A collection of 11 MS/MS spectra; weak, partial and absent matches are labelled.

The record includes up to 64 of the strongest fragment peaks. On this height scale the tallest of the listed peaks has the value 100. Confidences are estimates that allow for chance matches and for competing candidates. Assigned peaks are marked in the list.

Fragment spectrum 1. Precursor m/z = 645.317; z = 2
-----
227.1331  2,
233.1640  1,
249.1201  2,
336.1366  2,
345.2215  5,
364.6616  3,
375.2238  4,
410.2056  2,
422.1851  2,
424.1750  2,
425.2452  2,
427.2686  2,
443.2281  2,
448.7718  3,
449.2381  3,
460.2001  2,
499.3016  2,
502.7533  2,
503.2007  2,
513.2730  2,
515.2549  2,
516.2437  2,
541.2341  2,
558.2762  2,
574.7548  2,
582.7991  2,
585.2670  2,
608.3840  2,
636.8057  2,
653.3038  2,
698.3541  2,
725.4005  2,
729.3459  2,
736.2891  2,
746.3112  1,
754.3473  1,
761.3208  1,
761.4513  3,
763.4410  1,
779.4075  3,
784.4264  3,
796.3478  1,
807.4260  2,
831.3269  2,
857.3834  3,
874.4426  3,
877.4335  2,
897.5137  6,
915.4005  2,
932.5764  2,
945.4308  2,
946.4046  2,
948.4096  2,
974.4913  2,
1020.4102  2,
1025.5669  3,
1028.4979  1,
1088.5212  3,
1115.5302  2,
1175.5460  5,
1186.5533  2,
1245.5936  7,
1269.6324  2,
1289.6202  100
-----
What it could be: unassigned

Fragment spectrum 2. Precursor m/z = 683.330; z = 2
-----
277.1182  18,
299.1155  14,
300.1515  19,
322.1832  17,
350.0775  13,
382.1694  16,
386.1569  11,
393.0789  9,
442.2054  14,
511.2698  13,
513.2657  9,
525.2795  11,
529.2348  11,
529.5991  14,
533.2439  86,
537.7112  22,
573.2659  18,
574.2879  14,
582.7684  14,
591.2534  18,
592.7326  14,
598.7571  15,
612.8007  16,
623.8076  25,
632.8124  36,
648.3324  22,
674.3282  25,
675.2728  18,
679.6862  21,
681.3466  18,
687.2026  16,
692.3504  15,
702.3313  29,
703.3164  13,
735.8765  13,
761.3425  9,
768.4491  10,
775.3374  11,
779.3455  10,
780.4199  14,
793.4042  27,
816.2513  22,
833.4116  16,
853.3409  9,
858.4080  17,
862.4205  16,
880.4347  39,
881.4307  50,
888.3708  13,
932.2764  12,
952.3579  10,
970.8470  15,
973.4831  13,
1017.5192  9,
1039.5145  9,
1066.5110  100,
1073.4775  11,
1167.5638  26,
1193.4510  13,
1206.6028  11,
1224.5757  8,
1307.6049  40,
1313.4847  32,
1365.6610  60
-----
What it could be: no confident match

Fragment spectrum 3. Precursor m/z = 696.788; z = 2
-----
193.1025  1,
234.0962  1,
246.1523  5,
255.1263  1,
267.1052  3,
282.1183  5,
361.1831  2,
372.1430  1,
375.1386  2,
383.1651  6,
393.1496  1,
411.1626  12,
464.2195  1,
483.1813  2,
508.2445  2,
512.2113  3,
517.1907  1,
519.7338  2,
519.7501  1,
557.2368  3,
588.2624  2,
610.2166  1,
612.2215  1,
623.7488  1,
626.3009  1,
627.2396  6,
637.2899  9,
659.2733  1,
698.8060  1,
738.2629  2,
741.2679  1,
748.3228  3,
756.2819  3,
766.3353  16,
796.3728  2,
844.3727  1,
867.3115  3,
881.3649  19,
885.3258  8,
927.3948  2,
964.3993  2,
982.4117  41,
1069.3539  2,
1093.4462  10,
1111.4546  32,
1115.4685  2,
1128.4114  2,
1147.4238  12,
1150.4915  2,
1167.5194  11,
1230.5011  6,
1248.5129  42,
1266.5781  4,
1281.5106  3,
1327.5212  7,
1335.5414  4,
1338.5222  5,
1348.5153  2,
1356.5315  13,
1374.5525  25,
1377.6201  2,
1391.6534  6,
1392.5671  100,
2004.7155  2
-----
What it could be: none found

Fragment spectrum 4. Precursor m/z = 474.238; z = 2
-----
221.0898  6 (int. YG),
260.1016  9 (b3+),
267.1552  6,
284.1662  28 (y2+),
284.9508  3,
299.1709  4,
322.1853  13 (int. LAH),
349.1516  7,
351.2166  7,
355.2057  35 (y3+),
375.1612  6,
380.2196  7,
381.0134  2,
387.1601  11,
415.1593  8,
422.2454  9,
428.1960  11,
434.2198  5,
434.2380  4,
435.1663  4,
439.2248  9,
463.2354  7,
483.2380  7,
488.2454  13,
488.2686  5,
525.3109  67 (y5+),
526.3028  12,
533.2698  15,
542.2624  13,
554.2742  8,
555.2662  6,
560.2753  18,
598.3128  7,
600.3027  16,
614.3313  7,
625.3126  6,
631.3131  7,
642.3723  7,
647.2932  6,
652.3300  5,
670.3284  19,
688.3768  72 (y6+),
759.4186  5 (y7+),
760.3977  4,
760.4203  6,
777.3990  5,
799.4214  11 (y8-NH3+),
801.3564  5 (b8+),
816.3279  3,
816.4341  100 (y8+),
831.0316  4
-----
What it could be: {"MGAYGLAHK": "fairly high"}

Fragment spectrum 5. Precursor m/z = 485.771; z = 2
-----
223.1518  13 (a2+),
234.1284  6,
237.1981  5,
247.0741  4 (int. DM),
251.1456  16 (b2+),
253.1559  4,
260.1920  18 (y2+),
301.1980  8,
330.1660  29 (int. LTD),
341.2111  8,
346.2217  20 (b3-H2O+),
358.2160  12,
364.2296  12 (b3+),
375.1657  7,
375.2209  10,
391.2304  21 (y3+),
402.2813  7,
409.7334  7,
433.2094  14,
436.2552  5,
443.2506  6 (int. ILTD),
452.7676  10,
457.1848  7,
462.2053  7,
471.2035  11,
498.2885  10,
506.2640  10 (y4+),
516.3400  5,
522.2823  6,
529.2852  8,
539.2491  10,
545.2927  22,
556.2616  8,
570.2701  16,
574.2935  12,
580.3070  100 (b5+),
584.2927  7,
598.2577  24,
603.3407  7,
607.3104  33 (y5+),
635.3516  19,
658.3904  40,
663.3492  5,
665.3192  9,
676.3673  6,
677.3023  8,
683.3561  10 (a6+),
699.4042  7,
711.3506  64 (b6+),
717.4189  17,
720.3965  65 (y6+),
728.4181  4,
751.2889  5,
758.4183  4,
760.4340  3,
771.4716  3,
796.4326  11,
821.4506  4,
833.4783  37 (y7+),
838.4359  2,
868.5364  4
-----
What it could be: {"HILTDMLK": "fairly high"}

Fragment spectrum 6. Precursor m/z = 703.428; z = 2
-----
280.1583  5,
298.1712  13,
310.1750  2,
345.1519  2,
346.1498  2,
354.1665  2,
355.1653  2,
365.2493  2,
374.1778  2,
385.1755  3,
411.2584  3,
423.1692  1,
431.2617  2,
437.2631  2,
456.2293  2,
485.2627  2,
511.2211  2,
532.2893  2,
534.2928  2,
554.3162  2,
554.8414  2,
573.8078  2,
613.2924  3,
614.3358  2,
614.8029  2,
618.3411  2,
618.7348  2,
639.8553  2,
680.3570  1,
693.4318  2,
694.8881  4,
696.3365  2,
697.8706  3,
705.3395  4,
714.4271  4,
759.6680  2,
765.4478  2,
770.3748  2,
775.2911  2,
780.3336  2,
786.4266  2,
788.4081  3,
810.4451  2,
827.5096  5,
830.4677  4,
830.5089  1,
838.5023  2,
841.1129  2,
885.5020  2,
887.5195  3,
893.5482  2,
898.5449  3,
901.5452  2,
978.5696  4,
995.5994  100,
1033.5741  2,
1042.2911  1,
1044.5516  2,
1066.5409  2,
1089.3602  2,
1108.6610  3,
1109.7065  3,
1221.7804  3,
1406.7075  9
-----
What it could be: unknown

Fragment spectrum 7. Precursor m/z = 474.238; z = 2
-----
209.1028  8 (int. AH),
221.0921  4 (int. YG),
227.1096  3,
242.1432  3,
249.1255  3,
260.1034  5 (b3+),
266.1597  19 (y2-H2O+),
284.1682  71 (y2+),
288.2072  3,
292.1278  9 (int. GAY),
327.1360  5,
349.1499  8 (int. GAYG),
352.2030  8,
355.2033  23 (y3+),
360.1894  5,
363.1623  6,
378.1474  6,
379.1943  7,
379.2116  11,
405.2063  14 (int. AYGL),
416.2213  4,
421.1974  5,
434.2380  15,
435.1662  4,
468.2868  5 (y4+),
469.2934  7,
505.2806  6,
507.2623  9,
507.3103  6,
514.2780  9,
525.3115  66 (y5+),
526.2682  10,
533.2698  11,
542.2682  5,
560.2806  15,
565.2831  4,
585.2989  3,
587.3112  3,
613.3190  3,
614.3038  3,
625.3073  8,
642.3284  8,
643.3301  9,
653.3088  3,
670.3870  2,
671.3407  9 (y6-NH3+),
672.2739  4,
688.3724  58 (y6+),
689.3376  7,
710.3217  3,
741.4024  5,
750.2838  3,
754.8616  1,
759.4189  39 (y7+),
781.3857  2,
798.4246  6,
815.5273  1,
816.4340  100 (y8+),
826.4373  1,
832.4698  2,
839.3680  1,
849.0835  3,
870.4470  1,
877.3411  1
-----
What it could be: {"MGAYGLAHK": "high"}

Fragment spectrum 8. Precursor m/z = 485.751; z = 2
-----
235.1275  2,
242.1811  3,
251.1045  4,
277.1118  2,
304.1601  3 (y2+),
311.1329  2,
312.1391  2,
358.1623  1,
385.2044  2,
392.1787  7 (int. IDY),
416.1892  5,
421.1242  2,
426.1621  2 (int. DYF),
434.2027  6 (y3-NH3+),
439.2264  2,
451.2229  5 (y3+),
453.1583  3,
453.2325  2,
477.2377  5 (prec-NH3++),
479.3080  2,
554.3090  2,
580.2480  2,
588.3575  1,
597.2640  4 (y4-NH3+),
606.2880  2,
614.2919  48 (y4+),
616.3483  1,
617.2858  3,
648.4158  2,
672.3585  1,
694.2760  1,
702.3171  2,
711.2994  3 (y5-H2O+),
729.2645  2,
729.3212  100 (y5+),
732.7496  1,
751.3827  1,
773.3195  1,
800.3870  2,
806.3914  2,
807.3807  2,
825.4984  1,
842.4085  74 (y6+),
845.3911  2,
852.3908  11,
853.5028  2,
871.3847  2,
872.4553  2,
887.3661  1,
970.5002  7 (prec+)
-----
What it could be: {"KIDYFER": "fairly high"}

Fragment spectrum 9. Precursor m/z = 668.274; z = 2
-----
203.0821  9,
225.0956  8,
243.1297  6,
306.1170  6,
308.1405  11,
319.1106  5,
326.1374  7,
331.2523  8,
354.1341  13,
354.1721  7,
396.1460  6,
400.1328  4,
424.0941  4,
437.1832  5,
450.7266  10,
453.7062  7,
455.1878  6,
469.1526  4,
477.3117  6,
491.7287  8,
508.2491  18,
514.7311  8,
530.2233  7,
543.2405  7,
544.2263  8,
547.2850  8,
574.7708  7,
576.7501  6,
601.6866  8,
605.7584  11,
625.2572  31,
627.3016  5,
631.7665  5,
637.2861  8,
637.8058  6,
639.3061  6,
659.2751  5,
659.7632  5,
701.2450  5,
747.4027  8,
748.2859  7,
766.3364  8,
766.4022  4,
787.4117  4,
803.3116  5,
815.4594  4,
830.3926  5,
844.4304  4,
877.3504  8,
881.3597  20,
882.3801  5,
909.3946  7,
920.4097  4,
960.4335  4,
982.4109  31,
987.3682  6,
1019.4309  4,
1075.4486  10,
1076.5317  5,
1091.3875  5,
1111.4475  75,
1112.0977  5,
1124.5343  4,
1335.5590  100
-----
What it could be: unknown

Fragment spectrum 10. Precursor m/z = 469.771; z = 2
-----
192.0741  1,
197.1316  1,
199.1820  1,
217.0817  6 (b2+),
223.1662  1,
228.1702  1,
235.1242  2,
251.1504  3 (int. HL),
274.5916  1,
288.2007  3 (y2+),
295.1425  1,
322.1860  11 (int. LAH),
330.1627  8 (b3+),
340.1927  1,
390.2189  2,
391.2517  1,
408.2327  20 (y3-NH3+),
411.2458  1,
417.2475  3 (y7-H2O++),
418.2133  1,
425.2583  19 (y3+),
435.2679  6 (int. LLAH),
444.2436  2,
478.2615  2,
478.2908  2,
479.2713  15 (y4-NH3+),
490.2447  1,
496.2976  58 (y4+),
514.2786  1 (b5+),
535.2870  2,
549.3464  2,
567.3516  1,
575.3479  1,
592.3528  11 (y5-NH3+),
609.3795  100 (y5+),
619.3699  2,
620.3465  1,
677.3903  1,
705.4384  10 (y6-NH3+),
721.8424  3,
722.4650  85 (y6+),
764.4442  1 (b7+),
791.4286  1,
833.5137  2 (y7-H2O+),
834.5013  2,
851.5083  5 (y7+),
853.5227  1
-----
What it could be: {"SELLAHLR": "high"}

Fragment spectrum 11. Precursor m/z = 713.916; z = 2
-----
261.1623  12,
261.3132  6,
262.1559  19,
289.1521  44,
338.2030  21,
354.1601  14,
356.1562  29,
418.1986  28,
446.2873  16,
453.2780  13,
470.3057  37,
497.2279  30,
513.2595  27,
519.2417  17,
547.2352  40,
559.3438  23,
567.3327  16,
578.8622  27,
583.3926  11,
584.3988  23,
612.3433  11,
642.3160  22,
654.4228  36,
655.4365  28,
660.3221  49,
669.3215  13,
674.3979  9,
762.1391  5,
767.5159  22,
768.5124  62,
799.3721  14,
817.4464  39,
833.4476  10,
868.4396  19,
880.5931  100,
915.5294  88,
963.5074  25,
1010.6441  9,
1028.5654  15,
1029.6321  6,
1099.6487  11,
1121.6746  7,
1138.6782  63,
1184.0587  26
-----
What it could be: {"PGSATAIRQERLK": "very low"}

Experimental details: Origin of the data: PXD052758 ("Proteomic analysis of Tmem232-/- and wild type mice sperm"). The biological source of the sample is Mus musculus. The protein sample was treated with trypsin for digestion. The experiment used timsTOF Pro as its mass spectrometer. Peaks come from MaxQuant's processed lists, in which most multiply charged fragments are given as 1+.